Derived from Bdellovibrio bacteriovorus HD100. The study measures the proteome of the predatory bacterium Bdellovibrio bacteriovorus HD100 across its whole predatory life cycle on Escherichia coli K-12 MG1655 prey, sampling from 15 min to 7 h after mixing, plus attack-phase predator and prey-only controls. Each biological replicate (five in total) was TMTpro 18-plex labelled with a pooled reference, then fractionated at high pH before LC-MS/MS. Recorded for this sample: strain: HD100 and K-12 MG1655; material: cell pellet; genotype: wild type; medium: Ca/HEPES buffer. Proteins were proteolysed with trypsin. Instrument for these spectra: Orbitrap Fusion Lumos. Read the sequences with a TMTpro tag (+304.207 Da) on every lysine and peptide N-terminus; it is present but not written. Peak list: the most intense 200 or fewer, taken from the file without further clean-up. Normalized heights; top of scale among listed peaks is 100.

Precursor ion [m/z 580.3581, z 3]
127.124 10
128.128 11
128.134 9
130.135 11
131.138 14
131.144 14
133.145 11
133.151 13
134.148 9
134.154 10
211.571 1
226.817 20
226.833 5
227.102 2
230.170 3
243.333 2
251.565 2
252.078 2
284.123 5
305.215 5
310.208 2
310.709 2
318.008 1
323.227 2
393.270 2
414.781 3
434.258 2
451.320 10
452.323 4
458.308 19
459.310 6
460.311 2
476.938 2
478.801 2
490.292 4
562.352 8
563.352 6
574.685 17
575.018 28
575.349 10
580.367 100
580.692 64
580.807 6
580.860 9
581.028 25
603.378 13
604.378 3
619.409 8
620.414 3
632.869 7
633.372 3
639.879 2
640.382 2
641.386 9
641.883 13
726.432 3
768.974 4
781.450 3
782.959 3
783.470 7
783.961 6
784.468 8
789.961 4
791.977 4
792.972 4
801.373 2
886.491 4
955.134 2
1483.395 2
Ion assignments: y4 (458.308), y7 (783.470), y11++ (639.879), b5++ (478.801), b8++ (641.386), b10++ (726.432), b8-NH3++ (632.869), prec-NH3+++ (574.685), cleaved tag (305.215), tag reporter (127.124), tag reporter (128.128), tag reporter (128.134), tag reporter (130.135), tag reporter (131.138), tag reporter (131.144), tag reporter (133.145), tag reporter (133.151), tag reporter (134.148), tag reporter (134.154), y4 isotope (459.310), y4 2nd isotope (460.311), prec-NH3+++ isotope (575.018), prec-NH3+++ 2nd isotope (575.349), b8-NH3++ isotope (633.372), y11++ isotope (640.382), b8++ isotope (641.883)
Proposed peptide: RPIREPIDLGIR (0.45); else RPIREPLDLGIR (0.45)
I/L variants: identical fragment masses.
Neutral mass: 1738.052 Da